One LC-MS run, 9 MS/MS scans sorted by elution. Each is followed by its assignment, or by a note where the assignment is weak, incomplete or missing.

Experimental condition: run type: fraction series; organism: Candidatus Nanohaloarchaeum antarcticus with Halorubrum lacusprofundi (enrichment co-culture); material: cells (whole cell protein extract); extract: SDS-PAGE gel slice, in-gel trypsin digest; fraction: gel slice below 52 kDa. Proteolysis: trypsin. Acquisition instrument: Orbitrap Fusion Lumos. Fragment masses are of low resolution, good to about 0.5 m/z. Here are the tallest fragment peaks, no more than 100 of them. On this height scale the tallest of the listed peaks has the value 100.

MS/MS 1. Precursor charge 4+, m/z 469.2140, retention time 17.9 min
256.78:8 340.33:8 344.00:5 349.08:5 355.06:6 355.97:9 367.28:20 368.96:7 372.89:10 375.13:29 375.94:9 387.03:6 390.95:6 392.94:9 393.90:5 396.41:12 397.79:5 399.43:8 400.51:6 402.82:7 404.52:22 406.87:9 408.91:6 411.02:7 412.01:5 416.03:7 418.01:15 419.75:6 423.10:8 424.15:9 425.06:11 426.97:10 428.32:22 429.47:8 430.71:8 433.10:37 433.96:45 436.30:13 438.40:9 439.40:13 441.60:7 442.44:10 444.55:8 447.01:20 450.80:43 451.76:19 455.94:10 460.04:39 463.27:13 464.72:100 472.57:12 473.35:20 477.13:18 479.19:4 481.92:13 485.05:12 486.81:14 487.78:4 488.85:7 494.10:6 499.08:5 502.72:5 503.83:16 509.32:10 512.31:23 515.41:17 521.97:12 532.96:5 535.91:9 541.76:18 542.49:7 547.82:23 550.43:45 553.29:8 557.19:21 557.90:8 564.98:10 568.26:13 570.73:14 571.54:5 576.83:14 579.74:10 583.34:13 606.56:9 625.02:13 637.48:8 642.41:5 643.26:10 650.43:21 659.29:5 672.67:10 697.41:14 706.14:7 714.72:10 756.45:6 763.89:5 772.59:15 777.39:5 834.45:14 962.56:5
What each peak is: y3 (375.13) | y4 (512.31) | y5 (583.34) | y6 (697.41) | y7 (834.45) | y8 (962.56) | y8(2+) (481.92) | y9(2+) (550.43) | y11(2+) (650.43) | y11(3+) (433.96) | y13(2+) (772.59) | b5-NH3 (557.19) | b6-H2O (643.26) | b7-H2O (756.45) | precursor-H2O(4+) (464.72) | y3 13C (375.94)
First choice: QSNDESIHQHNAHAER via the M+1 peak
Assignment confidence: 0.99

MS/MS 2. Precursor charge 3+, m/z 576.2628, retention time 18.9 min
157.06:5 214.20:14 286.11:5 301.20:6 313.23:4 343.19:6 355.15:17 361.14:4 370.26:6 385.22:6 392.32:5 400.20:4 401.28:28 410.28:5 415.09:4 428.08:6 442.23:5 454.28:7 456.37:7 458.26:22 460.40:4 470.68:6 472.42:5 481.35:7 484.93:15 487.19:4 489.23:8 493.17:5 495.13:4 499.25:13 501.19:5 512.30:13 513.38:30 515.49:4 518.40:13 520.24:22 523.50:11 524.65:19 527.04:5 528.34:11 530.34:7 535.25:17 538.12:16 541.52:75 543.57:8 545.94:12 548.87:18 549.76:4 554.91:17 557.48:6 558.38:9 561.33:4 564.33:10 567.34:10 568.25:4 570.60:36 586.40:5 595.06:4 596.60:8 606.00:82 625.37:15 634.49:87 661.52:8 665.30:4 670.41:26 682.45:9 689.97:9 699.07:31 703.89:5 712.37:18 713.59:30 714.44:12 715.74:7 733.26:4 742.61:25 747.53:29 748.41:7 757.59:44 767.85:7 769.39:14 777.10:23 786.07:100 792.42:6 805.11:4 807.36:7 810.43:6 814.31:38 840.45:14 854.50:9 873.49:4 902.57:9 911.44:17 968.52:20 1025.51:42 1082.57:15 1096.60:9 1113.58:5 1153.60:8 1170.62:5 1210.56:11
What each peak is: y3 (401.28) | y5 (682.45) | y6 (769.39) | y7 (840.45) | y8 (911.44) | y9 (968.52) | y9(2+) (484.93) | y10 (1025.51) | y10(2+) (513.38) | y11 (1082.57) | y11(2+) (541.52) | y12 (1153.60) | y13 (1210.56) | y13(2+) (606.00) | y14(2+) (634.49) | y15(2+) (699.07) | y16(2+) (742.61) | y17(2+) (786.07) | y17(3+) (524.65) | y18(2+) (814.31) | b14(2+) (523.50) | b17(2+) (712.37) | y5-NH3 (665.30) | y14-H2O(2+) (625.37) | y15-H2O(2+) (689.97) | b4-H2O (313.23) | b5-H2O (442.23) | b6-H2O (499.25) | b18(2+) or y17-H2O(2+) (777.10) | precursor-H2O(3+) (570.60)
First choice: VGSSEGGAGGGAASSH[+57.0215]PER
Assignment confidence: 0.30
Not ruled out: VGSSEGGAGGGAASSHPE[+57.0215]R 0.20; [+57.0215]-VGSSEGGAGGGAASSHPER 0.05; something else 0.45

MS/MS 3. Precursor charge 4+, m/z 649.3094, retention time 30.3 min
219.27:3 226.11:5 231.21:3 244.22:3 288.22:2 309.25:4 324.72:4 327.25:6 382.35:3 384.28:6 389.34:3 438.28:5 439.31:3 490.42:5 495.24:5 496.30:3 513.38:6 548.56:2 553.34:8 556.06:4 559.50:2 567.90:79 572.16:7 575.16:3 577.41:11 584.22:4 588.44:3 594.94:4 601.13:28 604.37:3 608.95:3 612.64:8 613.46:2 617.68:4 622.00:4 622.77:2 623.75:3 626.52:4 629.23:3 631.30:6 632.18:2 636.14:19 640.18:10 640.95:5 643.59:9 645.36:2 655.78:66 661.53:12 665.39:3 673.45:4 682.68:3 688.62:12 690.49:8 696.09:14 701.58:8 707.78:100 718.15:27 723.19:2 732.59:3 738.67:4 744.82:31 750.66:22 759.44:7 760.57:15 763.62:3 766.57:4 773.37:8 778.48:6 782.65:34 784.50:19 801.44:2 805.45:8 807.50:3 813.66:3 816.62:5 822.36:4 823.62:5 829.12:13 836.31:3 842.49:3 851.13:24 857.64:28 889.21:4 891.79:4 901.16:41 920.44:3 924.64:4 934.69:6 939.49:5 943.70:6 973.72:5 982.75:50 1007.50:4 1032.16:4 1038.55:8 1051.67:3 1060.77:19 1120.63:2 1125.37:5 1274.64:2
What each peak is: y3 (389.34) | y4 (490.42) | y5 (577.41) | y6 (690.49) | y7 (805.45) | y9 (1007.50) | y10 (1120.63) | y12(2+) (696.09) | y13(2+) (760.57) | y14(2+) (829.12) | y15(2+) (857.64) | y16(2+) (901.16) | y16(3+) (601.13) | y17(2+) (982.75) | y17(3+) (655.78) | y18(2+) (1032.16) | y18(3+) (688.62) | y19(2+) (1060.77) | y19(3+) (707.78) | y20(3+) (750.66) | b2 (244.22) | b21(3+) (773.37) | b2-H2O (226.11)
First choice: ENTEGVYSGHENRLSDDLSTLTR via the M+1 peak
Assignment confidence: 0.99

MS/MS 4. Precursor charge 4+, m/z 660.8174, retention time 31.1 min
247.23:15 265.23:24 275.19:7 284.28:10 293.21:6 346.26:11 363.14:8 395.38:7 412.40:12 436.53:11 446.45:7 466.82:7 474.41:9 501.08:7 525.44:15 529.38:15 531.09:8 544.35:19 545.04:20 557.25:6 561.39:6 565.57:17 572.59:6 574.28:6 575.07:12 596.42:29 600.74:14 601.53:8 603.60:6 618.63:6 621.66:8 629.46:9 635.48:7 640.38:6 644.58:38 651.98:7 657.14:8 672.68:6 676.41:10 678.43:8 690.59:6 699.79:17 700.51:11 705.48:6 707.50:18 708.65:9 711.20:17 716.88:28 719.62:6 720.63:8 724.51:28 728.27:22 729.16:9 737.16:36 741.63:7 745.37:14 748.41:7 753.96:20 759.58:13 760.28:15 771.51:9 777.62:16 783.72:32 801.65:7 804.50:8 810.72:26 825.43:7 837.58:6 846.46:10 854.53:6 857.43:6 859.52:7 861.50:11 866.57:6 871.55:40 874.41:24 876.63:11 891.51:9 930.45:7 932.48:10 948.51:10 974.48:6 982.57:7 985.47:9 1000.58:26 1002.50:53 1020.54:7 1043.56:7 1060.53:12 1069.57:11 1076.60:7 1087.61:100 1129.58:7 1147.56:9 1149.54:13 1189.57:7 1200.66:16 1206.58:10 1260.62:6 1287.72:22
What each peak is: y2 (284.28) | y3 (412.40) | y4 (525.44) | y5 (596.42) | y6 (724.51) | y7 (871.55) | y7(2+) (436.53) | y8 (1000.58) | y9 (1087.61) | y9(2+) (544.35) | y10 (1200.66) | y11 (1287.72) | y11(2+) (644.58) | y13(2+) (737.16) | y14(2+) (810.72) | b2 (293.21) | b8 (1020.54) | y7-NH3 (854.53) | y8-H2O (982.57) | y9-H2O (1069.57) | b2-H2O (275.19) | b3-H2O (346.26) | b6-H2O (745.37) | b8-H2O (1002.50) | b9-H2O (1149.54) | b10-H2O (1206.58) | a2 (265.23) | b7-H2O or y15(2+) (874.41)
First choice: EYAQDREQFGQSISEFQAIQHK via the M+1 peak
Assignment confidence: 0.98

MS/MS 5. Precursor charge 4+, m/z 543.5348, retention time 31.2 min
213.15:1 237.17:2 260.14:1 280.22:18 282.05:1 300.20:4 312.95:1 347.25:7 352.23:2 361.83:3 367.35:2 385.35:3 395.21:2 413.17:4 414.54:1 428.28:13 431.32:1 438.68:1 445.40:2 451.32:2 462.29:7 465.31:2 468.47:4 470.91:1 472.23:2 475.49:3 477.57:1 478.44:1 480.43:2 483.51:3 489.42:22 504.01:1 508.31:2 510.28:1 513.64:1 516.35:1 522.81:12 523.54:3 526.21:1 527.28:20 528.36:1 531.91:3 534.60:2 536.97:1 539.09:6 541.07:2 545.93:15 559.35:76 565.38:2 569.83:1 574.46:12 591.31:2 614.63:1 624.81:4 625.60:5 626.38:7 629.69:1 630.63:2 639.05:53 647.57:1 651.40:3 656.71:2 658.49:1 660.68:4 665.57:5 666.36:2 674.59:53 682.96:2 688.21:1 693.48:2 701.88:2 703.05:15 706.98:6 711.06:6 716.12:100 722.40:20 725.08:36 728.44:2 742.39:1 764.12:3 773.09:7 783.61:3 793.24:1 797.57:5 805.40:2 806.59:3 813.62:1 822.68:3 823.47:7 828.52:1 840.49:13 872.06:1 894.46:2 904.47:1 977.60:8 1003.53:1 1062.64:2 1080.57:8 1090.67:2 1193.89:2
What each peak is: y3 (347.25) | y4 (462.29) | y5 (559.35) | y5(2+) (280.22) | y6 (722.40) | y6(2+) (361.83) | y8 (894.46) | y10 (1080.57) | y14(2+) (773.09) | b4 (428.28) | b5 (527.28) | b6 (626.38) | b8 (840.49) | b9 (977.60) | b9(2+) (489.42) | b10(2+) (545.93) | b11(2+) (574.46) | b12(2+) (639.05) | b13(2+) (674.59) | b14(2+) (725.08) | b15(2+) (806.59) | y7-H2O (805.40) | b14-H2O(2+) (716.12) | b5 13C (528.36)
First choice: RGVDVVVDHIGEATYPDSLK via the M+1 peak
Assignment confidence: 0.99

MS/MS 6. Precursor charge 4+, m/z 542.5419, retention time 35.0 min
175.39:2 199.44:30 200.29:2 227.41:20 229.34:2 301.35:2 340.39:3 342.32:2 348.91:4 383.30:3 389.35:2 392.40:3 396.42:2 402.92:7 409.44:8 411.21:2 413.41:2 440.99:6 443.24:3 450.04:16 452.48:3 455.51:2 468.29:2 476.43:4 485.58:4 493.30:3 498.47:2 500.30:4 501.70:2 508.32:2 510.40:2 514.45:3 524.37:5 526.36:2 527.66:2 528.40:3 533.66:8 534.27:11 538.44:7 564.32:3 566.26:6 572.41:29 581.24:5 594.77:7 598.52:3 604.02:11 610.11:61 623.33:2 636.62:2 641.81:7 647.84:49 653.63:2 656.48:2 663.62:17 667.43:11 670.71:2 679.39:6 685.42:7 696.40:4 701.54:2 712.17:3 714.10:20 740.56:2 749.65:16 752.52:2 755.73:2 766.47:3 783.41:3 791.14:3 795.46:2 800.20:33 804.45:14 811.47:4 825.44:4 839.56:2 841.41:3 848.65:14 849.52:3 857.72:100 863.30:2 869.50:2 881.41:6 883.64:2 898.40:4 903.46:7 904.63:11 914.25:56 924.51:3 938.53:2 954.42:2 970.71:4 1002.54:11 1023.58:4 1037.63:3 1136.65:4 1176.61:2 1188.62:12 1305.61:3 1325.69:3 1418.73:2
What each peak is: y3 (409.44) | y4 (538.44) | y5 (667.43) | y6 (804.45) | y7 (903.46) | y8 (1002.54) | y9 (1188.62) | y10 (1325.69) | y10(2+) (663.62) | y11(2+) (714.10) | y12(2+) (749.65) | y13(2+) (800.20) | y14(2+) (857.72) | y14(3+) (572.41) | y15(2+) (914.25) | y15(3+) (610.11) | y16(2+) (970.71) | b3 (340.39) | b7 (740.56) | y14-H2O(2+) (848.65) | a2 (199.44) | b4(2+) or b2 (227.41) | y15-H2O(3+) or y15-NH3(3+) (604.02)
First choice: LLILDTATHWVVHEEPHR via the M+1 peak
Assignment confidence: 0.99

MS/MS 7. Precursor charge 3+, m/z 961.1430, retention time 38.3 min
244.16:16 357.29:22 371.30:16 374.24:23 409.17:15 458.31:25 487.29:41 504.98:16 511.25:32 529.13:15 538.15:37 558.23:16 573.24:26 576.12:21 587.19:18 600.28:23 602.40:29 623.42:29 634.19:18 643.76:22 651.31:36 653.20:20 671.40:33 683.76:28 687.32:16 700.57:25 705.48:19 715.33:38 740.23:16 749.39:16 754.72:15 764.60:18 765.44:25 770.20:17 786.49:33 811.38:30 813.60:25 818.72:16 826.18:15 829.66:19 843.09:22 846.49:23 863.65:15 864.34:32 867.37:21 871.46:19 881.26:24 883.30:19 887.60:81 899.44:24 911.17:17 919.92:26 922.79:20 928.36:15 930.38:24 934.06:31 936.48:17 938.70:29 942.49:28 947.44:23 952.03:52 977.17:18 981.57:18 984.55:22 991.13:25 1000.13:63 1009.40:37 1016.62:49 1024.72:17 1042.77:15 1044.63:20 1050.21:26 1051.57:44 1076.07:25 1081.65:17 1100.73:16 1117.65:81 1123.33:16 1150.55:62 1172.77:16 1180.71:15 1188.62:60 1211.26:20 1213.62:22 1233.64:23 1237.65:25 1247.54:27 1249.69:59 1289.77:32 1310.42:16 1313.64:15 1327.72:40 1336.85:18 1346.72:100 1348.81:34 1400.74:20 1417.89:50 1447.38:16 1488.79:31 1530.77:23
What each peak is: y3 (374.24) | y4 (487.29) | y4(2+) (244.16) | y5 (602.40) | y6 (715.33) | y7 (786.49) | y8 (887.60) | y9 (1016.62) | y10 (1117.65) | y11 (1188.62) | y12 (1289.77) | y13 (1346.72) | y14 (1417.89) | y15 (1488.79) | y21(2+) (1009.40) | b3 (409.17) | b4 (538.15) | b5 (651.31) | b11 (1233.64) | y14-NH3 (1400.74) | b8-H2O (942.49) | b17(2+) or b7-NH3 (846.49)
First choice: MYNEILVPTDGSAAAGTATETALDLAQR via the M+2 peak
Assignment confidence: 0.99

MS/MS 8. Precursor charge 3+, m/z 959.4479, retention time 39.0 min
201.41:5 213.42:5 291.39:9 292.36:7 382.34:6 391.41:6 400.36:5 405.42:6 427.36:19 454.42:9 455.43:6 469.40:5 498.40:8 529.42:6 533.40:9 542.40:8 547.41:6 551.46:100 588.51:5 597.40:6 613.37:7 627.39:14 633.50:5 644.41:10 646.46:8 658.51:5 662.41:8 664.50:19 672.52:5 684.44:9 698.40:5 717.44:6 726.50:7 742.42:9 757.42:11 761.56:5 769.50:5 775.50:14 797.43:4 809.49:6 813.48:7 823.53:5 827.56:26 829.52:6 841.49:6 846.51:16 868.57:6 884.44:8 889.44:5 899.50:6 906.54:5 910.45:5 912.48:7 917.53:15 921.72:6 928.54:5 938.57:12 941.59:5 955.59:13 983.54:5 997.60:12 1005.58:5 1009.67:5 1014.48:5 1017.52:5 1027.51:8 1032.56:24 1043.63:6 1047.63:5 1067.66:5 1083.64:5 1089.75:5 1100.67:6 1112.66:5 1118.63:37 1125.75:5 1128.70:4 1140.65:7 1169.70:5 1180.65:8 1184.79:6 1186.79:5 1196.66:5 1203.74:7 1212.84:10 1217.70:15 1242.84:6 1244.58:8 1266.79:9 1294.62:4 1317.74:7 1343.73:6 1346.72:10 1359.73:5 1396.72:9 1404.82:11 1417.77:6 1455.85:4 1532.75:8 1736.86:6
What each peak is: y3 (291.39) | y4 (454.42) | y5 (551.46) | y6 (664.50) | y7 (827.56) | y8 (955.59) | y9 (1118.63) | y10 (1217.70) | y11 (1346.72) | y12 (1417.77) | y13 (1532.75) | b4 (400.36) | b5 (547.41) | b6 (662.41) | b7 (775.50) | b8 (846.51) | b9 (917.53) | b10 (1032.56) | b12 (1244.58) | b13 (1343.73) | b13(2+) (672.52) | y5-H2O (533.40) | y6-H2O (646.46) | y7-H2O (809.49) | y8-NH3 (938.57) | y9-H2O (1100.67) | b4-H2O (382.34) | b5-H2O (529.42) | b6-H2O (644.41) | b7-H2O (757.42) | b8-NH3 (829.52) | b9-H2O (899.50) | b11-NH3 (1112.66)
First choice: EAAQFDLAADPDVDAEVYQYIPYGSK via the M+1 peak
Assignment confidence: 0.99

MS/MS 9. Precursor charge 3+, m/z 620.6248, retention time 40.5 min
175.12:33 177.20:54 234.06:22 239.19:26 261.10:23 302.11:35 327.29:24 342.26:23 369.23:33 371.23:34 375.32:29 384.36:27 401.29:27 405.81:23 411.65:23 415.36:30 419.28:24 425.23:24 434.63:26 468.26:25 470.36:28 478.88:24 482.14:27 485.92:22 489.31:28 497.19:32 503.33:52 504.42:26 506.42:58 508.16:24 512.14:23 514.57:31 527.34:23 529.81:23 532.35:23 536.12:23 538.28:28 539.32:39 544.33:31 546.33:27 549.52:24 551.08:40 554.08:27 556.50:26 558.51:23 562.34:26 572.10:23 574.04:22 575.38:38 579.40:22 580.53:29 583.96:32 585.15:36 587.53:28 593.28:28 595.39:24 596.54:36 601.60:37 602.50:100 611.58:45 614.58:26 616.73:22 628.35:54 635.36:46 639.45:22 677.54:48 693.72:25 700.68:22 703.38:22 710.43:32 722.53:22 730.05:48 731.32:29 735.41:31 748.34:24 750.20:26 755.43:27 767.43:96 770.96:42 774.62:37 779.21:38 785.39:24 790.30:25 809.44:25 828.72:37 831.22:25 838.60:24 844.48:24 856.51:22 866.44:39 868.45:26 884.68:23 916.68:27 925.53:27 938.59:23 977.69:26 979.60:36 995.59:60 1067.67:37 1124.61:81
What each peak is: y1 (175.12) | y2 (369.23) | y4 (595.39) | y5 (710.43) | y6 (767.43) | y6(2+) (384.36) | y7 (866.44) | y8 (995.59) | y9 (1124.61) | y10(2+) (628.35) | y12(2+) (735.41) | y13(2+) (770.96) | y13(3+) (514.57) | y14(2+) (828.72) | b3-H2O (302.11) | b10-H2O(2+) (538.28) | a2 (177.20)
First choice: GFDADVMEEVGDLIH[+57.0215]R
Assignment confidence: 0.55
Not ruled out: GFDADVMEEVGD[+57.0215]LIHR 0.15; something else 0.30